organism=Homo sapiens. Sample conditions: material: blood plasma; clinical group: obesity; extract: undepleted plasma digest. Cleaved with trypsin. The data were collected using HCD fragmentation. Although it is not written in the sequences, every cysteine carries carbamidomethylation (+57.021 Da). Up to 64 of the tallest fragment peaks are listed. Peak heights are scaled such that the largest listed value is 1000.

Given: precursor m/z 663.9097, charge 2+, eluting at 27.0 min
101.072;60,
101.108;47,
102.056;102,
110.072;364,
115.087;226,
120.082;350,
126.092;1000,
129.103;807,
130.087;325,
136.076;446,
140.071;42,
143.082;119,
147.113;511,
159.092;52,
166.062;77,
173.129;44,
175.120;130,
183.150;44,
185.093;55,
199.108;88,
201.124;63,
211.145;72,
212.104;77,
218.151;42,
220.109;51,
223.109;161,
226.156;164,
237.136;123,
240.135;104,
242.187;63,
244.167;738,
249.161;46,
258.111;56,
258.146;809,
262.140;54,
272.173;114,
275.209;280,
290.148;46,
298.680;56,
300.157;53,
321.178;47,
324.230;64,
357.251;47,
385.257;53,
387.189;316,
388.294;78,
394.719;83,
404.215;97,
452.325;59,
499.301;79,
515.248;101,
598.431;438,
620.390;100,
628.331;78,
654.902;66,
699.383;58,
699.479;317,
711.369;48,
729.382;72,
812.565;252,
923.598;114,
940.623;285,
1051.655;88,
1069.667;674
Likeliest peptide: [Acetyl]-SKEQLTPLIKK
Reliability: very high, 98%
Next best: n/a
Calculated monoisotopic mass: 1325.7919 Da; Intensity explained: 55%; Cleavages seen: 8 of 10; Taxon: Homo sapiens; Residues whose order the peaks leave open: S1-K2, P7-L8
Fragment ions: b2 = 258.15, y1-H2O = 129.10, y9 = 1069.67, y1 = 147.11, y5 = 598.43, y1-NH3 = 130.09, y6 = 699.48, b3 = 387.19, y8 = 940.62, y2 = 275.21, y7 = 812.57, y8-NH3 = 923.60, b2-H2O = 240.14, a1 = 102.06, b4 = 515.25, y9-H2O = 1051.66, internal-TP = 199.11, y3 = 388.29, b5 = 628.33, b6 = 729.38, internal-PL = 211.15, p-H2O^2 = 654.90, internal-PLI = 324.23, internal-IK = 242.19, imm Q = 101.07, internal-PLIK = 452.33, internal-EQ = 258.11, b6-H2O = 711.37, imm K = 101.11, internal-PL-CO = 183.15